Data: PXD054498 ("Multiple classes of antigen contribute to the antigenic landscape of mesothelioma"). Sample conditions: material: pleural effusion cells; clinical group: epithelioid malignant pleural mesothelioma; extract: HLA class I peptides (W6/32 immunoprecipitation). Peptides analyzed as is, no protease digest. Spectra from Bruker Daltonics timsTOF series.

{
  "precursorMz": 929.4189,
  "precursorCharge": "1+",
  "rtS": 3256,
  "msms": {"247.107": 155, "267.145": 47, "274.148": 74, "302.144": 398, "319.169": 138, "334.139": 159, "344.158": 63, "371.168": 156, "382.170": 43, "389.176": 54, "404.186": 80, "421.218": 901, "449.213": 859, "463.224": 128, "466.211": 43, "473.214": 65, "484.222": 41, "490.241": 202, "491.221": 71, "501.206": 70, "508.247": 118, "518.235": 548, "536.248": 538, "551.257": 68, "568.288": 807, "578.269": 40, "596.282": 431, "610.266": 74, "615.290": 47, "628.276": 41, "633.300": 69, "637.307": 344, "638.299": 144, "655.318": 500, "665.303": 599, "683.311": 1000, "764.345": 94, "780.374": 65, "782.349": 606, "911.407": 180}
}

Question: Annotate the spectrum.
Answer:
m/z 247.107: y2
m/z 334.139: y3
m/z 628.276: y5
m/z 782.349: y7
m/z 302.144: b3
m/z 449.213: b4
m/z 596.282: b5
m/z 683.311: b6
m/z 780.374: b7
m/z 610.266: y5-H2O
m/z 764.345: y7-H2O
m/z 578.269: b5-H2O
m/z 665.303: b6-H2O
m/z 274.148: a3
m/z 421.218: a4
m/z 568.288: a5
m/z 655.318: a6
m/z 911.407: precursor-H2O
m/z 382.170: int FFS
m/z 536.248: int PGFFS
m/z 633.300: int PGFFSP

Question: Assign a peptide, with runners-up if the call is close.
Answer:
- FPGFFSPM - very strong